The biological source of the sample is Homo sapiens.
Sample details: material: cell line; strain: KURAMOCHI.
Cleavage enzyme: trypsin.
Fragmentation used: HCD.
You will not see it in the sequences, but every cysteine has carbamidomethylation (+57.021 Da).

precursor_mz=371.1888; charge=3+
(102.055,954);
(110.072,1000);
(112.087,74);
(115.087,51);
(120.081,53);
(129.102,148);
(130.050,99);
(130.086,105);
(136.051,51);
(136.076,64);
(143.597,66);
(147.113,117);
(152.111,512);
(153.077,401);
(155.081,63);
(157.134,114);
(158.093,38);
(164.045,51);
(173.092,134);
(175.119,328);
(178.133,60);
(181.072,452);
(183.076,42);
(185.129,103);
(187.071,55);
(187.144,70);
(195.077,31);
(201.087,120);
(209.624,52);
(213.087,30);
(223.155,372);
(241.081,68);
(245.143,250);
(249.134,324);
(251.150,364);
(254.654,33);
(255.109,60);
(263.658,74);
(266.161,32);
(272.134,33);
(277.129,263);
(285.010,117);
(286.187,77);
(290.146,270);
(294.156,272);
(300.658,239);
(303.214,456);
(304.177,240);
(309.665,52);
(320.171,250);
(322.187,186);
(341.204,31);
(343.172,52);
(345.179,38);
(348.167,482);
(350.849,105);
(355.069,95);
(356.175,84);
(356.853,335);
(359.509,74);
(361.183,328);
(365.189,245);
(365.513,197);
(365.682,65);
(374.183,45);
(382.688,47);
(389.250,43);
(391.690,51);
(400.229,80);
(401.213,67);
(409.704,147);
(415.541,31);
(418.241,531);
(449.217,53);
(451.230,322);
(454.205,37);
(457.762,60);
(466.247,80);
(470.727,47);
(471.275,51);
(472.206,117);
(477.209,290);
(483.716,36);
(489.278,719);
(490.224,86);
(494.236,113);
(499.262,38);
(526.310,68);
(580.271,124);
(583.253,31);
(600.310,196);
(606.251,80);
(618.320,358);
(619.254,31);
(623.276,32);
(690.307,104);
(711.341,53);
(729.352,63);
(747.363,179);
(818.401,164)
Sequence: (+43.01)-HIAEEADRK
Confidence in the match: confident
Mods: carbamylation on the N-terminus
Chemical formula: C45H74N16O17
Precursor error: +2.5 ppm
Backbone bonds with an ion: 8 of 8
Order not fixed by the main ion series: none
Fragment annotation:
* 110.072 = immonium H
* 102.055 = immonium E
* 489.278 = y4
* 418.241 = y3
* 152.111 = y2(2+)
* 303.214 = y2
* 181.072 = b1
* 153.077 = a1
* 618.320 = y5
* 294.156 = b2
* 245.143 = y4(2+)
* 365.189 = b3
* 300.658 = y5-H2O(2+)
* 365.513 = precursor-NH3(3+)
* 600.310 = y5-H2O
* 747.363 = y6
* 818.401 = y7
* 129.102 = y1-H2O
* 409.704 = y7(2+)
* 173.092 = AE-CO internal
* 201.087 = AE internal
* 147.113 = y1
* 157.134 = IA-CO internal
* 494.236 = b4
* 130.086 = y1-NH3
* 185.129 = IA internal
* 400.229 = y3-H2O
* 466.247 = y8(2+)
* 286.187 = y2-NH3
* 112.087 = immonium R-NH3
* 401.213 = y3-NH3
* 143.597 = y2-NH3(2+)
* 729.352 = y6-H2O
* 187.071 = AD internal
* 209.624 = y3(2+)
* 309.665 = y5(2+)
* 343.172 = ADR internal
* 374.183 = y6(2+)
* 183.076 = AE-H2O internal
* 272.134 = DR internal
* 623.276 = b5
* 266.161 = a2